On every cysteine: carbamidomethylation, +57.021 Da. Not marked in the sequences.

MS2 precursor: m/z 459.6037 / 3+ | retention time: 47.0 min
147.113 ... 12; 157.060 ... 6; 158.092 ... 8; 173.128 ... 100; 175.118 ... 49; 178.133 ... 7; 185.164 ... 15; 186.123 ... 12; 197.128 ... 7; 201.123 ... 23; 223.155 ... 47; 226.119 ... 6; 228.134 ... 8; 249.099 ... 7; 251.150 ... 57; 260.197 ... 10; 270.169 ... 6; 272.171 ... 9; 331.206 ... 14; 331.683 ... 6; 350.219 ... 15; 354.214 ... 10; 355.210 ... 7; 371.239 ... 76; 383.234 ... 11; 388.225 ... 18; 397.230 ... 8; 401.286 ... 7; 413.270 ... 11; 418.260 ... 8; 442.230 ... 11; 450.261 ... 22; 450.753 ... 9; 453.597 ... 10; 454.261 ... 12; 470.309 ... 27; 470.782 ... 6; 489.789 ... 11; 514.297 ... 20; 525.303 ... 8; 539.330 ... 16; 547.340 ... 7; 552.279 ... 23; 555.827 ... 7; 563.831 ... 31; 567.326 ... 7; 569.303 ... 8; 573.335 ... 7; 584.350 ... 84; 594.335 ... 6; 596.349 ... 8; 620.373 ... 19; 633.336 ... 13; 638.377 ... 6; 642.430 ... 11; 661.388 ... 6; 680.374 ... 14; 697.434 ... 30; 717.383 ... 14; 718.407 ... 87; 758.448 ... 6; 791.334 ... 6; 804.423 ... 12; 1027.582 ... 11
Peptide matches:
#1 HLVSDKLNVPVR, 0.99
Calculated mass: 1375.7936 Da
Precursor error: -3.1 ppm
Intensity explained: 53%
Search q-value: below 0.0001
From protein: Ubiquitin-like protein 4A (Ubl4a, A0A9J7GJS3)
Order taken from the database: P10-V11
What each peak is: y_1 at 175.118, y_3 at 371.239, y_3^2 at 186.123, y_4 at 470.309, y_5 at 584.350, y_6 at 697.434, y_7^2 at 413.270, y_8^2 at 470.782, y_9 at 1027.582, y_9^2 at 514.297, y_10^2 at 563.831, y_11^2 at 620.373, b_2 at 251.150, b_3 at 350.219, b_5 at 552.279, b_6 at 680.374, b_7^2 at 397.230, y_1-17 at 158.092, y_3-17 at 354.214, y_5-17 at 567.326, b_6-18^2 at 331.683, b_7-18^2 at 388.225, a_2 at 223.155, p-18^3 at 453.597, internal VP at 197.128, internal LN at 228.134

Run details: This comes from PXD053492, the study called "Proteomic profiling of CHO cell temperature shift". The sample material stems from Cricetulus griseus. Experimental condition: strain: CHO-K1 (monoclonal antibody producing); material: cells; medium: SFM-II; treatment: 37 °C (no shift). Protease for the digest: trypsin. Recorded with HCD fragmentation (instrument: Orbitrap Eclipse).